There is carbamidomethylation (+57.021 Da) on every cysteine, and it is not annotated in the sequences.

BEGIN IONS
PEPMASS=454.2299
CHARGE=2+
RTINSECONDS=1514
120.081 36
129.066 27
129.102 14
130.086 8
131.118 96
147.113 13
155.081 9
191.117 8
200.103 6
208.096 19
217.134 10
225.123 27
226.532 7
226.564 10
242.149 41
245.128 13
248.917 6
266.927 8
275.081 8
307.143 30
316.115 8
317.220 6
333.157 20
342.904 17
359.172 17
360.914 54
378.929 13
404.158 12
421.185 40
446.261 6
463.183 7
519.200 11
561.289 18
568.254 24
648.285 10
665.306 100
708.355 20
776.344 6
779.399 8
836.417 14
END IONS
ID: AGAFDEAVK
Estimated probability: 99%
Molecular formula: C40H62N10O14
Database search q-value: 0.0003
From protein: NAD-binding protein (FOMPIDRAFT_117227, S8FC51)
Location: 68-76
Measured neutral mass: 906.445 Da
Marked peaks: 120.081: immonium F | 129.066: b2 | 129.102: y1-H2O | 130.086: y1-NH3 | 147.113: y1 | 200.103: b3 | 317.220: y3 | 446.261: y4 | 561.289: y5 | 708.355: y6 | 779.399: y7 | 836.417: y8

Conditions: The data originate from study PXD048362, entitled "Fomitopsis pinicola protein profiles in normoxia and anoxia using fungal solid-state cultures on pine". Sample organism: Fomitopsis pinicola. Digestion enzyme: trypsin. Instrument: Orbitrap Exploris 480.